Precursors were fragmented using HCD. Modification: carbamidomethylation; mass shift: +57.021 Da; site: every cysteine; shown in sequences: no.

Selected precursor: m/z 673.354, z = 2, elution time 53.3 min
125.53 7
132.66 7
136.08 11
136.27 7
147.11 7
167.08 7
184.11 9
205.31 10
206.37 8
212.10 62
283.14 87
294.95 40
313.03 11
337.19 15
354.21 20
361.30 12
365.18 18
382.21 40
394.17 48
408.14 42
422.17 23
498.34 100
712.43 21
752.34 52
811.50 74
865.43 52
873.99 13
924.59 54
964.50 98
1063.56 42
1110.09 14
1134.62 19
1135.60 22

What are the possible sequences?
#1 PNAVVLFDEVDK | very high

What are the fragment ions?
147.11 y1
184.11 a2
212.10 b2
283.14 b3
354.21 a4
365.18 b4-NH3
382.21 b4
752.34 y6
865.43 y7
964.50 y8
1063.56 y9
1134.62 y10

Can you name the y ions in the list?
y1, y6, y7, y8, y9 and y10.

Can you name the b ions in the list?
b2, b3 and b4.

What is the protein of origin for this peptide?
Mitochondrial disaggregase (CLPB, Q9H078), residues 447 to 458.